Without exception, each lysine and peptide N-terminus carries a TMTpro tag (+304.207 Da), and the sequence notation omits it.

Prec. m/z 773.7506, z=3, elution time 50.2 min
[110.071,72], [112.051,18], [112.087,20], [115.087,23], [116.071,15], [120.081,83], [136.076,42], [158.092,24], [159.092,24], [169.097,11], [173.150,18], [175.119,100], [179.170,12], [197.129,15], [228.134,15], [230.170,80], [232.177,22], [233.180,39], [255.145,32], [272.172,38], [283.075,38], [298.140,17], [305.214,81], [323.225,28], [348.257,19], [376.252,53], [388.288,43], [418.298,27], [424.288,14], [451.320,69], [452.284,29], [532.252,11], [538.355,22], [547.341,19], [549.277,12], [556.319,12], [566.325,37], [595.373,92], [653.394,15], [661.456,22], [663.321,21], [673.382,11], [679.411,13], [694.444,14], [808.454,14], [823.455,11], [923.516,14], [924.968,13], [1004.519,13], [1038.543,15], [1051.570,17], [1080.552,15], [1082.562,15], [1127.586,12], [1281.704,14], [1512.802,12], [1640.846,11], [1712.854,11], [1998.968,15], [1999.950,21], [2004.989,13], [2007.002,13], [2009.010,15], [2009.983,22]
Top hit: FNLETEWKNNYPR
Probability correct: 99%
Theoretical neutral mass: 2318.2305 Da
Share of listed intensity explained: 37%
Source protein: Dynamin-like GTPase OPA1, mitochondrial (OPA1, O60313)
Order not fixed by the main ion series: T5-E6, W7-K8, N10-Y11
Identified fragments: 112.09 = immonium R-NH3, 120.08 = immonium F, 136.08 = immonium Y, 158.09 = y_1-NH3, 159.09 = immonium W, 175.12 = y_1, 255.15 = y_2-NH3, 272.17 = y_2, 305.21 = intact tag, 424.29 = a_1, 452.28 = b_1, 532.25 = y_4-NH3, 549.28 = y_4, 566.33 = b_2, 663.32 = y_5, 679.41 = b_3, 808.45 = b_4, 1038.54 = b_6, 1281.70 = y_7, 1640.85 = y_10

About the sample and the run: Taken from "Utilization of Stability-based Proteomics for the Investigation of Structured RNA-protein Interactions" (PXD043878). The biological source of the sample is Homo sapiens. Recorded for this sample: strain: LNCaP; material: nuclear lysate. Digest: trypsin. Fragmentation: HCD; instrument: Orbitrap Exploris 480.